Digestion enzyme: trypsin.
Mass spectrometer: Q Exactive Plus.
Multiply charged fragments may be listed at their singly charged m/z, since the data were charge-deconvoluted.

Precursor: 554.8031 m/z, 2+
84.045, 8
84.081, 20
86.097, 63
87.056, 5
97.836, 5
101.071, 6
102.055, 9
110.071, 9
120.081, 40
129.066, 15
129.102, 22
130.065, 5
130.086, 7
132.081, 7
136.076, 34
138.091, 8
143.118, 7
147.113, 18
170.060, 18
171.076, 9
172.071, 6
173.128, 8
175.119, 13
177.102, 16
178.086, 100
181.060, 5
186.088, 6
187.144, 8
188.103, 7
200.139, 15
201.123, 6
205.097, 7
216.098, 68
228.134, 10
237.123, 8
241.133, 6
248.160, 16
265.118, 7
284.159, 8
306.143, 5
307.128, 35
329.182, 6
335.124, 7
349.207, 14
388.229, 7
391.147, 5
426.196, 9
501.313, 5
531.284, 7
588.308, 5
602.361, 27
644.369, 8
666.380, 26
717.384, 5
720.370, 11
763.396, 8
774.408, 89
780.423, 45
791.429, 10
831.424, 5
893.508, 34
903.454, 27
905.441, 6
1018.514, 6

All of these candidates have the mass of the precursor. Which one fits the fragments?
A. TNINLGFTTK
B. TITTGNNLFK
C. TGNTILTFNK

Candidate A: TNINLGFTTK. How many b and y ions match? 8 for A, 2 for B and 1 for C.

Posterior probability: 99%
What each peak is: y1 +K (147.113), y2 +T (248.160), y3 +T (349.207), y6 +LGF (666.380), y7 +N (780.423), y8 +I (893.508), b2 +TN (216.098), b3 +I (329.182), y1-H2O (129.102), y1-NH3 (130.086), y7-NH3 (763.396), b4-NH3 (426.196), a2 (188.103), internal-GFT (306.143), immonium K-NH3 (84.081), immonium L/I (86.097), immonium N (87.056), immonium F (120.081)